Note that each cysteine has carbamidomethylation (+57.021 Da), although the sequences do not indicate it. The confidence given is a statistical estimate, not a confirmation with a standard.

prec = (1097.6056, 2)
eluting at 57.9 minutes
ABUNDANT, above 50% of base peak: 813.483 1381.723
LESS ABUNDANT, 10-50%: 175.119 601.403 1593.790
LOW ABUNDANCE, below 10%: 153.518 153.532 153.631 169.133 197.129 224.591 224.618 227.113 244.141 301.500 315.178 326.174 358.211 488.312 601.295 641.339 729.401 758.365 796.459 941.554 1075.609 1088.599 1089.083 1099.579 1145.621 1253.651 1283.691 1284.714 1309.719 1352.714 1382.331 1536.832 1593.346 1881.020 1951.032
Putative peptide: SRAPFVALVGGGPGDPDLITVR, probable, 90%
Modifications: none
Molecular formula: C98H160N28O29
Monoisotopic mass: 2193.1906 Da
Precursor mass error: +2.8 ppm
Cleavages seen: 10 of 21
Taxon: Streptomyces peucetius
Measured neutral mass: 2193.197 Da
Order taken from the database: S1-R2, P4-V6, G10-D15, P16-D17, I19-V21
Peak annotations:
175.119	y1
227.113	b2-NH3
244.141	b2
315.178	b3
358.211	y3-NH3
488.312	y4
601.403	y5
641.339	b6-NH3
729.401	b7
796.459	y7-NH3
813.483	y7
941.554	b9
1088.599	precursor-H2O^2+
1089.083	precursor-NH3^2+
1253.651	y13
1352.714	y14
1381.723	b15
1536.832	y16
1593.790	b17

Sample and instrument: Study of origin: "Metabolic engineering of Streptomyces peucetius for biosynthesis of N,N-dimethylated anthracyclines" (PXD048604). Sampled organism(s): Streptomyces peucetius subsp. caesius. Enzymatic digestion was performed using trypsin. Spectra were recorded on Q Exactive HF using HCD fragmentation.